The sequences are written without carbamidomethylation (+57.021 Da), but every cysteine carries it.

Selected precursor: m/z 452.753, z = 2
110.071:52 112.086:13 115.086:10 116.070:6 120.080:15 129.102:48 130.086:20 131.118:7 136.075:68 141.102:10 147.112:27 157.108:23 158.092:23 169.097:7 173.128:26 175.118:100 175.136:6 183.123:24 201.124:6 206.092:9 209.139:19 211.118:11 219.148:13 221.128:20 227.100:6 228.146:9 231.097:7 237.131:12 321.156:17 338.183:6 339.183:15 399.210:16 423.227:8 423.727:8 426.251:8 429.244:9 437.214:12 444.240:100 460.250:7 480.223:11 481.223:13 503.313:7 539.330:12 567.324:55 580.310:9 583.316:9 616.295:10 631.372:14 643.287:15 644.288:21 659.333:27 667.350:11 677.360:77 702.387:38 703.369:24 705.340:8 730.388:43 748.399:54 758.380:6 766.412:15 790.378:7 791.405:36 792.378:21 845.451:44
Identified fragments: {"112.086": "R-NH3 immonium", "136.075": "Y immonium", "141.102": "int(AP-CO)", "157.108": "y(1)-H2O+", "158.092": "y(1)-NH3+", "169.097": "int(AP)", "175.118": "y(1)+", "211.118": "b(2)-NH3+", "227.100": "int(PE)", "228.146": "b(2)+", "321.156": "y(2)-NH3+", "338.183": "y(2)+", "339.183": "y(5)++", "437.214": "b(4)-NH3+", "444.240": "precursor-NH3++", "539.330": "a(5)+", "567.324": "b(5)+", "580.310": "y(4)+", "677.360": "y(5)+", "730.388": "b(6)+", "748.399": "y(6)+"}
ID: RAPELYR (0.99)
Modified residues: none; Elemental formula: C40H65N13O11; Bond coverage: 5 of 6; Organism: Homo sapiens; Precursor neutral mass: 903.491 Da; Order not shown by the fragments: E4-L5

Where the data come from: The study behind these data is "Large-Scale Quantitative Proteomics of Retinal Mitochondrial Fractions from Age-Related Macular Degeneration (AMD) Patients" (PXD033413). The sample derives from Homo sapiens. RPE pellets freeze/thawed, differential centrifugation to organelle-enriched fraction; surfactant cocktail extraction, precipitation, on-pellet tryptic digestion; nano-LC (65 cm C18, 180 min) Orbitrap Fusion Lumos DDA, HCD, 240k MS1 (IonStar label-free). Conditions of this sample: material: retinal pigment epithelium, organelle-enriched fraction; clinical group: no AMD (Minnesota Grading System stage 1). Protease for the digest: trypsin. MS/MS acquired on Orbitrap Fusion Lumos.